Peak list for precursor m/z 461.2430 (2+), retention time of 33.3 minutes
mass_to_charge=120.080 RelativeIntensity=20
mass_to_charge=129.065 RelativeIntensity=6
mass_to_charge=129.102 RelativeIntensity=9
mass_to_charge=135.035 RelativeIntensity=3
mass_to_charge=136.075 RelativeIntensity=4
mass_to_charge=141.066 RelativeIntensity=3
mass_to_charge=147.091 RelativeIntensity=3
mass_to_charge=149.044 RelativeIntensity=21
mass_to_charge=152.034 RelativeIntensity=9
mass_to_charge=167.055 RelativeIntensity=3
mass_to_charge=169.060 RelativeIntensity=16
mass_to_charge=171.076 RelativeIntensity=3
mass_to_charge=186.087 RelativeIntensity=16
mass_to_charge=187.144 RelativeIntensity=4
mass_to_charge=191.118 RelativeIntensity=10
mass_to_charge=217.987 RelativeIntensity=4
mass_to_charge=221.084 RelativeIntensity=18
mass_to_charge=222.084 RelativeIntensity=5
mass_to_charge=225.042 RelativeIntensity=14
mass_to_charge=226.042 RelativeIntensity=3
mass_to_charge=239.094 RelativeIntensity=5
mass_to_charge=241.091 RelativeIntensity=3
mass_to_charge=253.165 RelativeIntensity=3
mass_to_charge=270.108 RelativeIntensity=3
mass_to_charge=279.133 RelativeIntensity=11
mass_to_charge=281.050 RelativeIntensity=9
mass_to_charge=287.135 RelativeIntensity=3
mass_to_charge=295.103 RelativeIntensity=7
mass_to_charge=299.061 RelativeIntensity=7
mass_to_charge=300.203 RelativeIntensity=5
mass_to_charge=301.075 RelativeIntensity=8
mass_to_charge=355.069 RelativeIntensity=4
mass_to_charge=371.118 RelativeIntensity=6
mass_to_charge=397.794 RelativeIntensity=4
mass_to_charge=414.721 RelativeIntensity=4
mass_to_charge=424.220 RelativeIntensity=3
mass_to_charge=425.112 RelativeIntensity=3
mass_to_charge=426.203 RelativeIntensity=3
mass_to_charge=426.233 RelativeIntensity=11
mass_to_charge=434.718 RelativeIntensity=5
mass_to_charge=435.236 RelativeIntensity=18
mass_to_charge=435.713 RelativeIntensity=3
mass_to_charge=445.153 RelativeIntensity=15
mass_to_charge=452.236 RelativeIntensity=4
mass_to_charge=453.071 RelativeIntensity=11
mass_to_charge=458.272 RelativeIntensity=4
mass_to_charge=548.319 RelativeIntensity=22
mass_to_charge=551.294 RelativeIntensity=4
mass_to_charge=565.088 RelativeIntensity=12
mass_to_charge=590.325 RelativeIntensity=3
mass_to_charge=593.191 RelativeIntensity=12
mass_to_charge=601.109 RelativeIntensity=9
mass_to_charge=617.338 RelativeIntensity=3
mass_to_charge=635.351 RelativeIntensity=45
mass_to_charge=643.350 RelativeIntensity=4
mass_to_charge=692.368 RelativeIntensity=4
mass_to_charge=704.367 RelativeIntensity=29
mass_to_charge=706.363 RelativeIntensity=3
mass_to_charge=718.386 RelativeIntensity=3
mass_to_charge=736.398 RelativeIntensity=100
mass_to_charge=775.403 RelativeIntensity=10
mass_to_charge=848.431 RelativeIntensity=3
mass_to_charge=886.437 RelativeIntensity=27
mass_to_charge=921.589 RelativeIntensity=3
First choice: GQTSIRPY, very high
Modifications: none
Molecular formula: C40H64N12O13
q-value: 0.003
Protein match: ADP-ribosylation factor-like protein 1 (ARL1, P40616)
Residues: 70-77
Neutral mass: 920.471 Da
Interpreted peaks:
  736.398 y6
  635.351 y5
  548.319 y4
  435.236 y3
  186.087 b2
  169.060 b2-NH3
  279.133 y2
  458.272 internal TSIR
  136.075 imm Y
  643.350 b6
  452.236 precursor-H2O++
  287.135 b3
  270.108 b3-NH3
  617.338 y5-H2O
  718.386 y6-H2O
  424.220 y7-NH3++

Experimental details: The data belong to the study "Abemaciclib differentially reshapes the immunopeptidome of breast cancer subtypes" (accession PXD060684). Material from Homo sapiens was analysed. The sample: strain: CAMA-1; material: cell line; health: breast adenocarcinoma (HR+); treatment: abemaciclib. The workflow contained no protease digestion step. MS used: LTQ FT.